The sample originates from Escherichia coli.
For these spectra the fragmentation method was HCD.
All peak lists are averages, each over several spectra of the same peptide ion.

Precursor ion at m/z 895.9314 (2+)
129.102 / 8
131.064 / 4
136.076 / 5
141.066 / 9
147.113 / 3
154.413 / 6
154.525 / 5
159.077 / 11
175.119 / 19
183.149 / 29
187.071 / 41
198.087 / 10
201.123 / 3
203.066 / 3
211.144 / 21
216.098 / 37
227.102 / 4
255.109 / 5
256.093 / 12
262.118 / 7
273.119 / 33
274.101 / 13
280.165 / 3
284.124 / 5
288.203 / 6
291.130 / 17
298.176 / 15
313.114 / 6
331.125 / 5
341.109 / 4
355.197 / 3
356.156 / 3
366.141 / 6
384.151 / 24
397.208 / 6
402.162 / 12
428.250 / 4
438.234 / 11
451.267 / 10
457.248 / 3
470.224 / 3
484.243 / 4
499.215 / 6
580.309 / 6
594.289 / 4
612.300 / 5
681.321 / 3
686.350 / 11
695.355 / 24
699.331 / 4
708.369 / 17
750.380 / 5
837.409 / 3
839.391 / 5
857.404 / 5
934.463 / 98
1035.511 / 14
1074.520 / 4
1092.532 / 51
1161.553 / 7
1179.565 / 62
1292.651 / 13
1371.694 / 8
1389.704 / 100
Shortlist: {"ADSQPLSGTPEGAEYLR": "99%"}
Modified residues: none | Molecular formula: C76H119N21O29 | Matched intensity: 84% | Backbone bonds with an ion: 14 of 16
Peak identities: 136.076 (immonium Y), 159.077 (a2), 175.119 (y1), 183.149 (int PL-CO), 187.071 (b2), 198.087 (int SQ-H2O), 201.123 (int LS), 203.066 (int DS), 211.144 (int PL), 216.098 (int SQ), 227.102 (int PE), 256.093 (b3-H2O), 274.101 (b3), 280.165 (int PLS-H2O), 284.124 (int PEG), 288.203 (y2), 298.176 (int PLS), 313.114 (int DSQ-H2O), 331.125 (int DSQ), 355.197 (int PLSG), 384.151 (b4-H2O), 402.162 (b4), 451.267 (y3), 499.215 (b5), 580.309 (y4), 594.289 (b6-H2O), 612.300 (b6), 681.321 (b7-H2O), 686.350 (y13-H2O^2+), 695.355 (y13^2+), 699.331 (b7), 708.369 (y6), 750.380 (y14-H2O^2+), 837.409 (y7), 839.391 (b9-H2O), 857.404 (b9), 934.463 (y8), 1035.511 (y9), 1074.520 (y10-H2O), 1092.532 (y10), 1161.553 (y11-H2O), 1179.565 (y11), 1292.651 (y12), 1371.694 (y13-H2O), 1389.704 (y13)